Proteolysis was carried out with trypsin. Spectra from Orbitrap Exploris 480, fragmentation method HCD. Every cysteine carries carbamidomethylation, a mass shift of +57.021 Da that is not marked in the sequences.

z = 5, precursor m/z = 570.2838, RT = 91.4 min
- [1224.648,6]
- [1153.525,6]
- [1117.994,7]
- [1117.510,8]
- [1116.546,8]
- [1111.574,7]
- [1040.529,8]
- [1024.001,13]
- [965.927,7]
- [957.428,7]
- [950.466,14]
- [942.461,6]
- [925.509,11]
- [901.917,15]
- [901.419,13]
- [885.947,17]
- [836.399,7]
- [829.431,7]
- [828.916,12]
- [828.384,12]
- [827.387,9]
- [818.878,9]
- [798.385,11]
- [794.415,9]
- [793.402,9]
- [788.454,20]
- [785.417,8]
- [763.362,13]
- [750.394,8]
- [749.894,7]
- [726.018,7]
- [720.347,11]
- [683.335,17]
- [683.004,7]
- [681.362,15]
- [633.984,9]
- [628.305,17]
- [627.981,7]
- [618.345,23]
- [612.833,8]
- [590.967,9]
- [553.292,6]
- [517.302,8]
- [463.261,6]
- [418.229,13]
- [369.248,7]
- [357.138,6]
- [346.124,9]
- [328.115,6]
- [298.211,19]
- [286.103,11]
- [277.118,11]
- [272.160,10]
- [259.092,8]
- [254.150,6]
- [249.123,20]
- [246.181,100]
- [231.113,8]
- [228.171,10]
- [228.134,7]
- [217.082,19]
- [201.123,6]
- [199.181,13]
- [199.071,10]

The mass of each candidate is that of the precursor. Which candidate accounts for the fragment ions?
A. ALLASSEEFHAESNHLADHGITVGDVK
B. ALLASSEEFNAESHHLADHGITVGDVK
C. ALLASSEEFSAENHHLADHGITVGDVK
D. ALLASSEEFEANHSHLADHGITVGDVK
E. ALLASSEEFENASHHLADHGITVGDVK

Option E. Matched b and y ions by option: 19 for A, 21 for B, 20 for C, 22 for D and 24 for E.

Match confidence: high
Fragment ions: y2 (246.181) | y4 (418.229) | y5 (517.302) | y6 (618.345) | y8 (788.454) | y9 (925.509) | y9^2 (463.261) | y10 (1040.529) | y11 (1111.574) | y12 (1224.648) | y12^2 (612.833) | y13^2 (681.362) | y14^2 (749.894) | y15^2 (793.402) | y16^2 (828.916) | y17^2 (885.947) | y17^3 (590.967) | y18^2 (950.466) | y18^3 (633.984) | y19^2 (1024.001) | y19^3 (683.004) | y20^3 (726.018) | b3 (298.211) | b4 (369.248) | y2-18 (228.171) | internal-SE-18 (199.071) | internal-TV (201.123) | internal-SE (217.082) | internal-EF-28 (249.123) | internal-LAS-18 (254.150) | internal-EE (259.092) | internal-LAS (272.160) | internal-EF (277.118) | internal-SEE-18 (328.115) | internal-SEE (346.124) | y14^2 iso1 (750.394)